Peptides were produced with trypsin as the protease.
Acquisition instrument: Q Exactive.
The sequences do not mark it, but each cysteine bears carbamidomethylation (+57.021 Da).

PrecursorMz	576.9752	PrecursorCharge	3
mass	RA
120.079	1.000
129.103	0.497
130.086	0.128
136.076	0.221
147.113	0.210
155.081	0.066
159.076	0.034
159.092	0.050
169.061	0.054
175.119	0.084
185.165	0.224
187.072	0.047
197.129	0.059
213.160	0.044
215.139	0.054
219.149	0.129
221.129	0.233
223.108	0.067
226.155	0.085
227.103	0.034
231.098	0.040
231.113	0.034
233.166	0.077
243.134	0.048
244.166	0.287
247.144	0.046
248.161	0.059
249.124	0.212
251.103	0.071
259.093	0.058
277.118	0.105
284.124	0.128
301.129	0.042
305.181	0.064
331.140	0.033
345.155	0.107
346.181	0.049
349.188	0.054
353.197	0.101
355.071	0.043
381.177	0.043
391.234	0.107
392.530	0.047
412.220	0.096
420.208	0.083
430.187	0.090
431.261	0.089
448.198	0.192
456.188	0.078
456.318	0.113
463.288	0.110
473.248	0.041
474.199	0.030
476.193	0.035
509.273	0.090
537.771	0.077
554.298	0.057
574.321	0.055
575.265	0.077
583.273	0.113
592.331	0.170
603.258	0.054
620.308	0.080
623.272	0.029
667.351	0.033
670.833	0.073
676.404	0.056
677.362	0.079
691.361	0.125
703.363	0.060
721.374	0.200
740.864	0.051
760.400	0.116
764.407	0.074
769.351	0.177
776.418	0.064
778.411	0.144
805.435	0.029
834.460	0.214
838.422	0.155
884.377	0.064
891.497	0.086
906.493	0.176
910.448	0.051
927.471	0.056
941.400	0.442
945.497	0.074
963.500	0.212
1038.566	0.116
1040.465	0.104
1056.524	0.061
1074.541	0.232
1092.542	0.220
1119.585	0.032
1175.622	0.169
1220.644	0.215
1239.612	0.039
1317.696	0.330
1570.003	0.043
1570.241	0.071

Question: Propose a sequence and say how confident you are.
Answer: KPGEPPATLFHYFPK (secure, 99%)

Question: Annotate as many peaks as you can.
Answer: 147.11 (y1) | 244.17 (y2) | 391.23 (y3) | 554.30 (y4) | 691.36 (y5) | 346.18 (y5++) | 838.42 (y6) | 1220.64 (y10) | 1317.70 (y11) | 226.16 (b2) | 412.22 (b4) | 509.27 (b5) | 677.36 (b7) | 778.41 (b8) | 891.50 (b9) | 1038.57 (b10) | 1175.62 (b11) | 129.10 (y1-H2O) | 130.09 (y1-NH3) | 760.40 (b8-H2O) | 284.12 (int. PGE) | 381.18 (int. PGEP) | 448.20 (int. FHY) | 120.08 (imm F) | 136.08 (imm Y)
Probable co-eluting peptide: EGGFTFEELEESKTK, charge 3, m/z 577.61; its peaks: 187.07 (b2) | 248.16 (y2) | 463.29 (y4) | 592.33 (y5) | 721.37 (y6) | 834.46 (y7) | 963.50 (y8) | 1092.54 (y9) | 1239.61 (y10)